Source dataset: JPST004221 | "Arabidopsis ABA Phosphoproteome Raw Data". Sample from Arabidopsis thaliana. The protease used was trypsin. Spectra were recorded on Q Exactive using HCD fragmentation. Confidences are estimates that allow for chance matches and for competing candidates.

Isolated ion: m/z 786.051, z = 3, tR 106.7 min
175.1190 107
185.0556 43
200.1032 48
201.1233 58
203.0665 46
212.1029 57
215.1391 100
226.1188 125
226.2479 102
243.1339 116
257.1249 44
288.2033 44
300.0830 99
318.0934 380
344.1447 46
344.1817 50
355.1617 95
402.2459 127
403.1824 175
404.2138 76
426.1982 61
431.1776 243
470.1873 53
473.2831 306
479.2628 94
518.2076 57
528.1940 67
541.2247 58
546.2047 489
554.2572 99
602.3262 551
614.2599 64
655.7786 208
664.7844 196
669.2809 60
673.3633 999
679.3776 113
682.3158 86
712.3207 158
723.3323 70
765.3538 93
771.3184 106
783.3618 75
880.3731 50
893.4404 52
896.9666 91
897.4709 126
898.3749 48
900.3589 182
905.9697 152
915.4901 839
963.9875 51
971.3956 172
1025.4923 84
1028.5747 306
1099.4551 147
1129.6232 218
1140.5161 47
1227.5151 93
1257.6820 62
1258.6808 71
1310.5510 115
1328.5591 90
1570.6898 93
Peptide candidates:
  N[Deamidated]SDIDPQEAQQTLEIAEANLR	confident
Molecular formula: C97H158N28O40; Calculated mass: 2355.1190 Da; Share of listed intensity explained: 81%; Bond coverage: 18 of 20; Residues the ladder does not order: N1-S2, P6-Q7
Fragment assignments: y1+ 175.1190, y2+ 288.2033, y3+ 402.2459, y4+ 473.2831, y5+ 602.3262, y6+ 673.3633, y8+ 915.4901, y9+ 1028.5747, y10+ 1129.6232, y11+ 1257.6820, y16++ 905.9697, b2+ 203.0665, b3+ 318.0934, b4+ 431.1776, b5+ 546.2047, b7+ 771.3184, b8+ 900.3589, b9+ 971.3956, b10+ 1099.4551, b11+ 1227.5151, b12+ 1328.5591, b14+ 1570.6898, y16-H2O++ 896.9666, b2-H2O+ 185.0556, b3-H2O+ 300.0830, b5-H2O+ 528.1940, b12-H2O+ 1310.5510, a4+ 403.1824, a5+ 518.2076, int(AQ) 200.1032, int(TL) 215.1391, int(PQ) 226.1188, int(LE) 243.1339, int(QQ) 257.1249, int(DID) 344.1447, int(TLE) 344.1817, int(PQE) 355.1617, int(PQEA) 426.1982, int(DPQE) 470.1873, int(PQEAQ) 554.2572, int(PQEAQQ) 682.3158, y16-H2O++ M+1 897.4709, y11+ M+1 1258.6808